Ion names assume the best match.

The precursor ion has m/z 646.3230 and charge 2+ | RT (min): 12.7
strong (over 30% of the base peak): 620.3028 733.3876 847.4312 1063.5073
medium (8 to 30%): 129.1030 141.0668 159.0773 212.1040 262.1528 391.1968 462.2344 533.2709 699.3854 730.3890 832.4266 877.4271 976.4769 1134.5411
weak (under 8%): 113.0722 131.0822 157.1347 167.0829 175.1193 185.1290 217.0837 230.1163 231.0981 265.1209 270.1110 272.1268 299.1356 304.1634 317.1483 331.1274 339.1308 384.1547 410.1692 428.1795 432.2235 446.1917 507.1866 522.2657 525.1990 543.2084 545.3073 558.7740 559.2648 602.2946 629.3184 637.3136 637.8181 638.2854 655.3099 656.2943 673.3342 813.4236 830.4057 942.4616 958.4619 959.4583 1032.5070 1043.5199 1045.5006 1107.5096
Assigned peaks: 175.1193 -> y1 | 304.1634 -> y2 | 432.2235 -> y3 | 545.3073 -> y4 | 730.3890 -> y6 | 877.4271 -> y7 | 1107.5096 -> y9 | 185.1290 -> b2 | 813.4236 -> y7-CH4SO | 1043.5199 -> y9-CH4SO | 157.1347 -> a2 | 637.3136 -> precursor-H2O^2 | 637.8181 -> precursor-NH3^2
Sequence: LATEM[Oxidation]GQLQER - fairly confident
Elemental formula: C52H90N16O20S; Mass error: +5.9 ppm; Bonds covered: 7 of 10; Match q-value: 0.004

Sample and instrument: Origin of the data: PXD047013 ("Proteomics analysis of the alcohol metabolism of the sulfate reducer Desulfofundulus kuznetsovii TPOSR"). Sampled organism(s): Desulfofundulus sp. TPOSR. Recorded for this sample: strain: TPOSR (DSM 110707); genome: GCF_011393055.1; material: cells; treatment: methanol (20 mM) as electron donor; time: mid-exponential phase. Proteins were digested with trypsin. Run on Orbitrap Exploris 480, fragmented with HCD.